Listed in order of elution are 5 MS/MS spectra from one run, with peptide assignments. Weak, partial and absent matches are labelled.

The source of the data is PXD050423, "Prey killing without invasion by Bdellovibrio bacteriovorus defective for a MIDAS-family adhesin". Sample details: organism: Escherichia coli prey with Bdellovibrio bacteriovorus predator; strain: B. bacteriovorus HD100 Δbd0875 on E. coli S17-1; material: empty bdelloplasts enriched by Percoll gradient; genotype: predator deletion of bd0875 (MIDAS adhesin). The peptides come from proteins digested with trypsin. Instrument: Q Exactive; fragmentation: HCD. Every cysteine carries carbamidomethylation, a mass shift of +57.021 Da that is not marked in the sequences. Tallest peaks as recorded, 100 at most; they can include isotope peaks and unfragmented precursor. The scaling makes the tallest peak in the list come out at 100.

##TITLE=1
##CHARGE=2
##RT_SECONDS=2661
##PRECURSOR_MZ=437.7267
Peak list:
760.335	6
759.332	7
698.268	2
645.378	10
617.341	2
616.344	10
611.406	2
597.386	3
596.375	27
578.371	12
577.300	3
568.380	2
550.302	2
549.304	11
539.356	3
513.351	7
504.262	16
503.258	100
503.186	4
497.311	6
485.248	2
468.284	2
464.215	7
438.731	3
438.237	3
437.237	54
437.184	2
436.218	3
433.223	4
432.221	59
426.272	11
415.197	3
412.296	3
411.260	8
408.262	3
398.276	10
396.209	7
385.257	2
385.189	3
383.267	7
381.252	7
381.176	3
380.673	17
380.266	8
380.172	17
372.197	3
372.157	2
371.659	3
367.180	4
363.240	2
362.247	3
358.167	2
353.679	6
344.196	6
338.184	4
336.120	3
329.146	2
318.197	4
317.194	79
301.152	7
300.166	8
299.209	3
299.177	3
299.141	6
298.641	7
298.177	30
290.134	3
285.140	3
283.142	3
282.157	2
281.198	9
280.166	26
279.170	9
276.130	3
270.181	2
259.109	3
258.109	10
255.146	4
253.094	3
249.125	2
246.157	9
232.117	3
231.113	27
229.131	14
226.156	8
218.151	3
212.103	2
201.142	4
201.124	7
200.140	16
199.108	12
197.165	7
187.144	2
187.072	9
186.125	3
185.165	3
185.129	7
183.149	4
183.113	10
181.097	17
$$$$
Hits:
- [-17.0265]-QFIADAAR [very strong]
Error: +5.0 ppm
Intensity explained: 39%
Interpreted peaks: y5 (503.258), y3 (317.194), y4 (432.221), a2 (231.113), y5 iso1 (504.262), y2-NH3 (229.131), y6 (616.344), int ADA (258.109), y2 (246.157), y3-NH3 (300.166), a3 (344.196), y4 iso1 (433.223), y3 iso1 (318.197), b3 (372.197), y4-NH3 (415.197), b2 (259.109), a2 iso1 (232.117), y5-H2O (485.248), int ADAA (329.146)

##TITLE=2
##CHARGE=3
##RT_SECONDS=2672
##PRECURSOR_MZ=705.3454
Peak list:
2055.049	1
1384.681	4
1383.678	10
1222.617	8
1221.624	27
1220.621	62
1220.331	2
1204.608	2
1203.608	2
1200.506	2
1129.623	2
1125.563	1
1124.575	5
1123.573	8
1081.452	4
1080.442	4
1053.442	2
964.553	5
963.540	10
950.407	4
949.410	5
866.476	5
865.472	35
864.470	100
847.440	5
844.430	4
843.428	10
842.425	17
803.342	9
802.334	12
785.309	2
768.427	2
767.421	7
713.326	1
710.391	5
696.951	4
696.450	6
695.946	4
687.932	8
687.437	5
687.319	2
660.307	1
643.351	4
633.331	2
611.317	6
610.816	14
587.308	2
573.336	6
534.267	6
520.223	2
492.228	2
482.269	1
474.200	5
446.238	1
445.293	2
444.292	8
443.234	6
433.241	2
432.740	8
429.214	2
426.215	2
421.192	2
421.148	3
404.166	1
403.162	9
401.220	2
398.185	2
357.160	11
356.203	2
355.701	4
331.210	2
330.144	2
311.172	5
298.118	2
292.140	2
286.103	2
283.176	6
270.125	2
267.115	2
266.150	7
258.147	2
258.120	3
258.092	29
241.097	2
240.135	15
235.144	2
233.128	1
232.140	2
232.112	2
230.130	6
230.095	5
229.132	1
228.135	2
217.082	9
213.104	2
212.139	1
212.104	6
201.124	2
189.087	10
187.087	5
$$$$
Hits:
- SEWAGTVYPCVPGHEIVGR [very strong]
Error: +4.4 ppm
Intensity explained: 70%
Interpreted peaks: y8 (864.470), y11 (1220.621), y8 iso1 (865.472), int PC (258.092), y11 iso1 (1221.624), int GTV-H2O (240.135), y11^2 (610.816), int PCV (357.160), y12 (1383.678), y9 (963.540), a2 (189.087), b2 (217.082), b3 (403.162), y4 (444.292), y10 (1123.573), y11 iso2 (1222.617), y8^2 (432.740), y7 (767.421), y11^2 iso1 (611.317), int PGHEI (534.267), y5 (573.336), y8-NH3 (847.440), y10 iso1 (1124.575), int PC-CO (230.095), y8 iso2 (866.476), y6 (710.391), b4 (474.200), y12 iso1 (1384.681), y6^2 (355.701), y6^2 iso1 (356.203), y11-NH3 iso1 (1204.608), int TV (201.124), y2 (232.140), y3 (331.210), y7 iso1 (768.427), y11-NH3 (1203.608), int VYPC (520.223), y8^2 iso1 (433.241), int GTV (258.147), y4 iso1 (445.293), int PGH (292.140), y9^2 (482.269), b3 iso1 (404.166), b7-H2O (713.326)
Apparently also in the isolation window: RGTENEDFMFLNLGPNHPSAHGAFR/4 at m/z 704.34, with y5 (587.308), b7 (802.334), y8 (842.425), b9 (1080.442)

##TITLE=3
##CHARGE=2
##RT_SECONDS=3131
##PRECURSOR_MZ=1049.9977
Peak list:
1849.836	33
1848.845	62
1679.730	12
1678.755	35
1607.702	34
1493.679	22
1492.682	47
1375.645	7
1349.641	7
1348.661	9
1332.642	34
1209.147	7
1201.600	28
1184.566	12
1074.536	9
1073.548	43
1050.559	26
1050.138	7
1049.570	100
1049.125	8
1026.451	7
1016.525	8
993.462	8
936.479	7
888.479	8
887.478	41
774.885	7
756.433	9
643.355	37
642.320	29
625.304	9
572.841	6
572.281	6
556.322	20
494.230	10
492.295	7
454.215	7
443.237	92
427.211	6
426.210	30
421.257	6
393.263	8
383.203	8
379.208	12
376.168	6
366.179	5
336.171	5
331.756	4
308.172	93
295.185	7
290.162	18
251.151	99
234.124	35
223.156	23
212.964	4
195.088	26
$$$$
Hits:
- IHGLADCMQGEMISLPGNR [very strong]
Error: +2.4 ppm
Intensity explained: 70%
Interpreted peaks: b2 (251.151), b3 (308.172), y4 (443.237), y17 (1848.845), y13 (1492.682), y10 (1073.548), y8 (887.478), y6 (643.355), y12 (1332.642), y14 (1607.702), y17 iso1 (1849.836), y4-NH3 (426.210), y11 (1201.600), int HG (195.088), a2 (223.156), y13 iso1 (1493.679), y5 (556.322), b3-H2O (290.162), int HGLA (379.208), y11-NH3 (1184.566), y7 (756.433), y18^2 (993.462), y8 iso1 (888.479), a4 (393.263), y9 (1016.525), b9 (1026.451), b5 (492.295), b4 (421.257), y4-NH3 iso1 (427.211)

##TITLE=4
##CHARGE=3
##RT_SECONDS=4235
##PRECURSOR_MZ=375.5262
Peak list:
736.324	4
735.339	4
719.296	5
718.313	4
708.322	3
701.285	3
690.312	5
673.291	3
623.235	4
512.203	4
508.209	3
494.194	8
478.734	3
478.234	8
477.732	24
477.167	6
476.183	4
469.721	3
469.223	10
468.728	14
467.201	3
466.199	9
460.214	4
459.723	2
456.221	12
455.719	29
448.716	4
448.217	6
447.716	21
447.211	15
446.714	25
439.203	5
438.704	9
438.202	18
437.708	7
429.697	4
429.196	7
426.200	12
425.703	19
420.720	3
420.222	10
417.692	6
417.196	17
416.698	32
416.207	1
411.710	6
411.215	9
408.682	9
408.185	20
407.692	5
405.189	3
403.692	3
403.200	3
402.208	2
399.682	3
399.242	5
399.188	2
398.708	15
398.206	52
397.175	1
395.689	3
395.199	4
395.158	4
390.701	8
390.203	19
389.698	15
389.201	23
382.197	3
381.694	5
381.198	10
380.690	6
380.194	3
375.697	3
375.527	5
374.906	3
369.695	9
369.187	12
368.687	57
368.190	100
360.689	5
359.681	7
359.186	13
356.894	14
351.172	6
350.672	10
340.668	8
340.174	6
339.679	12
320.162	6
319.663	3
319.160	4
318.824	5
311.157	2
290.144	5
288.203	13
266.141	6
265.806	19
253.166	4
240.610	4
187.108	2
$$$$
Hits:
- SYLSQEEIR [moderate]
Interpreted peaks: y2 (288.203), y6^2 (381.198), precursor^3 (375.527), y3-H2O (399.242), b6-H2O (690.312), b6 (708.322)

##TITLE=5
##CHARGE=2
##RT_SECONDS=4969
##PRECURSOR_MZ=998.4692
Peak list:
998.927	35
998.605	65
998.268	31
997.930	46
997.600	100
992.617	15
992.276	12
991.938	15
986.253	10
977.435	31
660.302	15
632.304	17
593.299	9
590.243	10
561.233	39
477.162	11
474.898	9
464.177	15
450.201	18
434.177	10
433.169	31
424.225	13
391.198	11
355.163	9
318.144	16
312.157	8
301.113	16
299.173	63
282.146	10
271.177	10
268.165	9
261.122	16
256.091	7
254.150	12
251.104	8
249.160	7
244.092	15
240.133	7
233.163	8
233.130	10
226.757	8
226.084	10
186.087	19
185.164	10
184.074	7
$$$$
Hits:
- NALIDYDTLPYGDQVGNQ [strong]
Error: +0.8 ppm
Intensity explained: 29%
Interpreted peaks: b3 (299.173), int PYGDQ (561.233), y9 (977.435), b2 (186.087), y3-NH3 (301.113), y2 (261.122), y3 (318.144), y6 (660.302), y2-NH3 (244.092), b3-NH3 (282.146), a3 (271.177)